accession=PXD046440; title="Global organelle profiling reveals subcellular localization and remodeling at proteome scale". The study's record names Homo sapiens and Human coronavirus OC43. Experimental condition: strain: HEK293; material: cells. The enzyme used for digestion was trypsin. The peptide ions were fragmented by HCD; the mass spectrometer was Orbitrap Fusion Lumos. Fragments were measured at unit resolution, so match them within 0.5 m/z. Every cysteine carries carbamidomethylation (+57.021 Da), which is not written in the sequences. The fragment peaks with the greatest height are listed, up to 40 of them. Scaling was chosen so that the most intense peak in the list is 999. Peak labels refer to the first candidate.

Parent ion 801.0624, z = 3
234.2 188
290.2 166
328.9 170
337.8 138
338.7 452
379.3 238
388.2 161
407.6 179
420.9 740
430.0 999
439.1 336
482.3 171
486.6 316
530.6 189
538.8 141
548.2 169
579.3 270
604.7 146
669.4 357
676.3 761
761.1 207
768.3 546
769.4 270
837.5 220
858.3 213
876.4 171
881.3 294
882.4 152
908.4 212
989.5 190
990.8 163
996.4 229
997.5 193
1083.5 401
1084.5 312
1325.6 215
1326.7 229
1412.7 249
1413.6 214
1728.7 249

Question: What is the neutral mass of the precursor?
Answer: Applying (m/z − 1.00728) × 3 yields 2400.165 Da.

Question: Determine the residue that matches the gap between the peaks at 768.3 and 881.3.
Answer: The gap amounts to 113.0; the matching residue is leucine or isoleucine (L/I) at residue mass 113.1.

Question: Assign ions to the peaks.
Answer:
234.2 → y2
337.8 → b6^2
379.3 → b7-18^2
388.2 → b7^2
439.1 → b8^2
538.8 → b10^2
548.2 → y5
761.1 → b15^2
768.3 → y7
769.4 → y7 iso1
858.3 → b8-18
876.4 → b8
881.3 → y8
882.4 → y8 iso1
989.5 → b9
996.4 → y9
1083.5 → y10
1325.6 → y13
1412.7 → y14
1413.6 → y14 iso1

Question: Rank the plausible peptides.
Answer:
1. HAHLSQTTLSGGQSDLGYNSLSK (99%)

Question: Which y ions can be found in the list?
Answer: y2, y5, y7, y8, y9, y10, y13 and y14.

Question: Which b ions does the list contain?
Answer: b6, b7, b8, b9, b10 and b15.